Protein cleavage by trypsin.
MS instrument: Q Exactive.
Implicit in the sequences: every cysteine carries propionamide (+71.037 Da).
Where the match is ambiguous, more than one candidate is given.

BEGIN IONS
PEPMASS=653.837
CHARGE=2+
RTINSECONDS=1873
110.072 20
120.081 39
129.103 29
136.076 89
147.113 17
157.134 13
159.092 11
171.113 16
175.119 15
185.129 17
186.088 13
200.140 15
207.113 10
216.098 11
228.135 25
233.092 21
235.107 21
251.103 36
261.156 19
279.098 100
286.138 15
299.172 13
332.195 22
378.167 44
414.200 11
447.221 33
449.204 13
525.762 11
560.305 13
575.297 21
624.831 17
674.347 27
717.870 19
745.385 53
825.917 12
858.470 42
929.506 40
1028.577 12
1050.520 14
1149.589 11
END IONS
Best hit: YDVALANIDANK
Estimated probability: 99%
Modified residues: none
Formula: C57H91N15O20
Monoisotopic mass: 1305.6565 Da
Share of listed intensity explained: 74%
Cleavages seen: 10 of 11
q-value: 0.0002
Neutral mass: 1305.659 Da
Interpreted peaks: [(279.098, "b2"), (136.076, "immonium Y"), (745.385, "y7"), (378.167, "b3"), (858.470, "y8"), (929.506, "y9"), (251.103, "a2"), (447.221, "y4"), (129.103, "y1-18"), (674.347, "y6"), (228.135, "internal NI"), (332.195, "y3"), (261.156, "y2"), (147.113, "y1"), (185.129, "internal AL"), (171.113, "internal VA"), (286.138, "internal DVA"), (200.140, "internal NI-28"), (449.204, "b4"), (157.134, "internal AL-28"), (560.305, "y5"), (299.172, "internal LAN"), (186.088, "internal AN"), (1028.577, "y10"), (414.200, "internal ANID")]